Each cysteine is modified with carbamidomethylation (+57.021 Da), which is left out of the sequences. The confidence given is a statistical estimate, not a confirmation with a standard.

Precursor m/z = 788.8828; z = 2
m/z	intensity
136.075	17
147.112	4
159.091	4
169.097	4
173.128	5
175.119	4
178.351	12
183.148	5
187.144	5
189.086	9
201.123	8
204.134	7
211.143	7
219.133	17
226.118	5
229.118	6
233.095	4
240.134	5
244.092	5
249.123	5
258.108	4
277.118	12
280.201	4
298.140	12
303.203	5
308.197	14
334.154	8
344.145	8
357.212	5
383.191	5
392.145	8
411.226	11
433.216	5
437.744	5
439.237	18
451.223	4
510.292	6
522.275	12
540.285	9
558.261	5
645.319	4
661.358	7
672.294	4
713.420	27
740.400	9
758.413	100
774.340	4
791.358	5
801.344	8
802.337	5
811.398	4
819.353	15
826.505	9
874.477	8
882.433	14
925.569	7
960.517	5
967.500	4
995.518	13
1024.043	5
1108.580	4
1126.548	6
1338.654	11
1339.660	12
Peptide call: FEDQEGLPPIMTSL
How sure: high
Chemical formula: C70H109N15O24S; Calculated mass: 1575.7491 Da; Cleavages seen: 6 of 13; Stretches of unproven order: F1-E2, Q4-L7, P9-I10, M11-T12, S13-L14
Matched peaks:
mz,ion
758.413,y7+
439.237,internal PPIM
219.133,y2+
819.353,b7+
308.197,internal LPP
277.118,b2+
540.285,internal PPIMT
740.400,y7-H2O+
201.123,y2-H2O+
801.344,b7-H2O+
392.145,b3+
661.358,y6+
1126.548,b10+
249.123,a2+
433.216,y4-H2O+
791.358,a7+
451.223,y4+

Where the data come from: Species sampled: Arabidopsis thaliana. Recorded for this sample: material: whole seedlings; time: 11 days old. Enzyme used for proteolysis: trypsin. Data were collected with HCD fragmentation on Orbitrap Fusion Lumos.